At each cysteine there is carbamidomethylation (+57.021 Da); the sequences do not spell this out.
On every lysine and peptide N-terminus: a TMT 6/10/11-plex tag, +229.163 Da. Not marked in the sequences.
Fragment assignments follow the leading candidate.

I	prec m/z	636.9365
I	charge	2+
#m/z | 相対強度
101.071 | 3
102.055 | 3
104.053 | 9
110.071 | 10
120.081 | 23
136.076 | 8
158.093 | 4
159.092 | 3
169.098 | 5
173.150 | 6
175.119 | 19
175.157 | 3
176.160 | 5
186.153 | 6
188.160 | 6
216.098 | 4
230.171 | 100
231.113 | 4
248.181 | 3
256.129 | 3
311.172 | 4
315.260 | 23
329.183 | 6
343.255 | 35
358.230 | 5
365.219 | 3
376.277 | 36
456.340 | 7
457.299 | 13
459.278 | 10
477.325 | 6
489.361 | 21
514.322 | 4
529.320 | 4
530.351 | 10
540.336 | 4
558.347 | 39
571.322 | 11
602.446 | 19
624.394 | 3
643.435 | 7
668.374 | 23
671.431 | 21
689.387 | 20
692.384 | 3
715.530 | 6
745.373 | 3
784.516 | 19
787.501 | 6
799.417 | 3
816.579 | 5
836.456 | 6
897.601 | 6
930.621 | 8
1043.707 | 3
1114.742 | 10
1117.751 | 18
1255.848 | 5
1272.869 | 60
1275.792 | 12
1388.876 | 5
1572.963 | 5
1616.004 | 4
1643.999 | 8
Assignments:
y1 +K: 376.277
y2 +I: 489.361
y3 +I: 602.446
y4 +I: 715.530
y5 +T: 816.579
y6 +N: 930.621
b1 +L: 343.255
b2 +N: 457.299
b3 +T: 558.347
b4 +I: 671.431
b5 +I: 784.516
b6 +I: 897.601
b3-H2O: 540.336
a1: 315.260
a3: 530.351
a4: 643.435
parent: 1272.869
NTI-H2O internal: 311.172
NTI internal: 329.183
tag ion: 230.171
Peptide matches:
1) LNTIIIK - 75%
2) LNTLLIK - 25%
Leucine and isoleucine cannot be told apart here.
Precursor neutral mass: 1271.858 Da

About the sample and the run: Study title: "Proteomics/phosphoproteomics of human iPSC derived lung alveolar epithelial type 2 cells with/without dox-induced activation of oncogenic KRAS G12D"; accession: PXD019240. Species sampled: Homo sapiens. Sample conditions: strain: iPSC line with NKX2-1 GFP and SFTPC tdTomato reporters; material: iPSC-derived alveolar epithelial type 2 cells; genotype: doxycycline-inducible KRAS G12D in AAVS1; extract: whole proteome; tmt mix: doxycycline vs vehicle. The proteins were cleaved with trypsin. Source instrument: Q Exactive HF-X. Note that fragments of known charge are reported as if singly charged.